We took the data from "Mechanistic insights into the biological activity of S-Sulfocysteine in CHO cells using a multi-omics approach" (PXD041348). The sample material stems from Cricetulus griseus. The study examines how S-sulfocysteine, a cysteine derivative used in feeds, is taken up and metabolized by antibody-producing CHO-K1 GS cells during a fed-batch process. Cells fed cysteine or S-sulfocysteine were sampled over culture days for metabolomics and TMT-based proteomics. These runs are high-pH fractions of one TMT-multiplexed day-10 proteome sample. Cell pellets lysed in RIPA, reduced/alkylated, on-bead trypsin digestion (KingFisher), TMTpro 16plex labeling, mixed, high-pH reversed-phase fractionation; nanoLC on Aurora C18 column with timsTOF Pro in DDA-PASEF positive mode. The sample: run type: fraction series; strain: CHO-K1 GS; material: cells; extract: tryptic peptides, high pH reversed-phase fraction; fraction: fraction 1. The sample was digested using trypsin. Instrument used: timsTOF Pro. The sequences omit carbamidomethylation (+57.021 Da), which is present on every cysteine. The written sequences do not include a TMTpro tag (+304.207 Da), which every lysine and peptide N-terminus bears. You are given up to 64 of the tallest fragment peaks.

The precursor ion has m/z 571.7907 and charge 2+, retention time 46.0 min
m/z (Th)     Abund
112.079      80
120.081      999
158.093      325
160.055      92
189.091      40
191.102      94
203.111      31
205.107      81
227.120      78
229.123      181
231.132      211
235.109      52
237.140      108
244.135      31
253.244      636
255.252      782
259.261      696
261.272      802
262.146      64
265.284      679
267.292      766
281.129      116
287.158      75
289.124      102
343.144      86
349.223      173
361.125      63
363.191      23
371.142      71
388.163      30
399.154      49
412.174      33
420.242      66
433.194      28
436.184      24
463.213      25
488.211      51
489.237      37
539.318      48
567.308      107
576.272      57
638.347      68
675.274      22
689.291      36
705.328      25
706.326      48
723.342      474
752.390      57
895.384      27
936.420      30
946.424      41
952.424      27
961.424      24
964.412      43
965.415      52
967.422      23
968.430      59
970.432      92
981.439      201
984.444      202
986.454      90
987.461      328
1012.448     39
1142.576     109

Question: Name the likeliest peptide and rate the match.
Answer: DFANESR [very strong, 98%]

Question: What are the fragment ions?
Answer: 576.272 -> y_5 | 723.342 -> y_6 | 420.242 -> b_1 | 567.308 -> b_2 | 638.347 -> b_3 | 752.390 -> b_4 | 158.093 -> y_1-NH3 | 488.211 -> y_4-NH3 | 705.328 -> y_6-H2O | 539.318 -> a_2 | 1142.576 -> p | 120.081 -> imm F